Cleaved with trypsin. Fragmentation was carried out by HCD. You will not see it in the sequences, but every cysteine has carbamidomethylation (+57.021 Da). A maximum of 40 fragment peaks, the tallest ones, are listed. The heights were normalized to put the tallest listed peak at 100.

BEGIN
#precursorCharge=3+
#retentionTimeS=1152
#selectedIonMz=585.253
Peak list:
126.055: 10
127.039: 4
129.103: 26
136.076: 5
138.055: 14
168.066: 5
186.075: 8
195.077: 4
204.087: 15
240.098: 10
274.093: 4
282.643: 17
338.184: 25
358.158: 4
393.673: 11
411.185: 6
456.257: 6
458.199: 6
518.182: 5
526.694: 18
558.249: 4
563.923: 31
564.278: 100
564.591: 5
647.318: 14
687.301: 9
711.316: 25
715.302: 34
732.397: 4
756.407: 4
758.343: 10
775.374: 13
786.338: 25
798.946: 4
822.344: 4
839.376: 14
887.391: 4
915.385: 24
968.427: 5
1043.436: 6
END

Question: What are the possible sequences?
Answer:
1. DGREQEAEQM(+15.99)PEYR (99%)

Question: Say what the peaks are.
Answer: y2 = 338.184, y4 = 564.278, y4++ = 282.643, y5 = 711.316, y6 = 839.376, y7 = 968.427, b4 = 458.199, b6 = 715.302, b6++ = 358.158, b7 = 786.338, b7++ = 393.673, b8 = 915.385, b9 = 1043.436, y5-CH4SO = 647.318, y6-CH4SO = 775.374, y6-NH3 = 822.344, y6-H2O++ = 411.185, a7 = 758.343, a8 = 887.391, parent-CH4SO+++ = 563.923, Imm-Y = 136.076

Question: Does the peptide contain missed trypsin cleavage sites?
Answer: Yes; the enzyme missed 1, after R3.

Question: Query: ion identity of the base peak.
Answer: That peak, m/z 564.278, is y4: the last 4 residues (PEYR), charge 1+.

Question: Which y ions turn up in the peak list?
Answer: y2, y4, y5, y6 and y7.